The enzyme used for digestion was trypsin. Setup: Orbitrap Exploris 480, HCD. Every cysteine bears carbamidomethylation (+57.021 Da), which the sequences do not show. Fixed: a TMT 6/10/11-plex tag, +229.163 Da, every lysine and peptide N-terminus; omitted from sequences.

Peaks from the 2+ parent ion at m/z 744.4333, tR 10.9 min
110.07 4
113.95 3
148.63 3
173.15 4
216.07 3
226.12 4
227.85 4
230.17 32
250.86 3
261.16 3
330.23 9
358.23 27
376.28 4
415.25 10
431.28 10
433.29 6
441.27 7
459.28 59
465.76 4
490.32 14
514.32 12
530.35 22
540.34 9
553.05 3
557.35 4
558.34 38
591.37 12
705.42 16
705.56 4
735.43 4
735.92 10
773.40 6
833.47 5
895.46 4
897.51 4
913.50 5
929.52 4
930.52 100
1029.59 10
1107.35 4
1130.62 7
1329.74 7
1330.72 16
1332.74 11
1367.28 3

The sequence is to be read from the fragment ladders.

The neutral mass is 1486.852 Da for the 2+ precursor at m/z 744.4333.

For the y series, read from the C-terminus and start from water plus a proton (19.018):
y1 376.28: +357.26 = K(+229.16)
y2 433.29: +57.01 = G
y3 490.32: +57.03 = G
y4 591.37: +101.05 = T
y5 705.42: +114.05 = N
y6 833.47: +128.05 = Q
y7 930.52: +97.05 = P
y8 1029.59: +99.07 = V
y9 1130.62: +101.03 = T
Difference between MH+ and the last y ion: 357.24 = Q with the terminal +229.16

The b-ion series, read from the N-terminus, with a start of 1.007 (one proton):
b1 358.23: +357.22 = Q with the terminal +229.16
b2 459.28: +101.05 = T
b3 558.34: +99.06 = V
b? 897.51: +339.17 = an unassigned stretch

matched_peptide = QTVPQNTGGK; calculated_mass = 1486.851 Da.

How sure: confident
Ion assignments:
376.28  y_1
433.29  y_2
490.32  y_3
591.37  y_4
705.42  y_5
833.47  y_6
930.52  y_7
465.76  y_7^2
1029.59  y_8
1130.62  y_9
358.23  b_1
459.28  b_2
558.34  b_3
897.51  b_6
913.50  y_7-NH3
441.27  b_2-H2O
540.34  b_3-H2O
330.23  a_1
431.28  a_2
530.35  a_3
735.43  prec-H2O^2
735.92  prec-NH3^2
226.12  PQ internal
230.17  intact tag